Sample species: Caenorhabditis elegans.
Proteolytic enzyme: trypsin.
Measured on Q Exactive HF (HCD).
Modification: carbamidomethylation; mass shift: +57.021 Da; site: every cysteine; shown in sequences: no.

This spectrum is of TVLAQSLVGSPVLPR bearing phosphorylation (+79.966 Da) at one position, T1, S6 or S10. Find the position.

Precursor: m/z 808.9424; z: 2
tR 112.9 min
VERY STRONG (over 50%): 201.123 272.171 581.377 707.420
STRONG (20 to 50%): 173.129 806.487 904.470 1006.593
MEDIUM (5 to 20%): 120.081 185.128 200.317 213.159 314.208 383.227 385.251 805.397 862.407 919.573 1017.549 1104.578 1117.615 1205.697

With the modification on S10 there is a fit to y7 at 805.397, y8 at 904.470 and y9 at 1017.549; with it on S6 there is not. ion(s): b2 at 201.123, y7 at 805.397 and y8 at 904.470 | fits: S10 | does not fit: T1. It sits on S10: TVLAQSLVGS[Phospho]PVLPR.

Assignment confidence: 99%
Peak identities:
- a2, 173.129
- internal LA, 185.128
- b2, 201.123
- internal VL, 213.159
- y2, 272.171
- b3, 314.208
- y5, 581.377
- y7-H3PO4, 707.420
- y7, 805.397
- y8-H3PO4, 806.487
- y8, 904.470
- y9-H3PO4, 919.573
- y9, 1017.549
- y10, 1104.578
- y12-H3PO4, 1205.697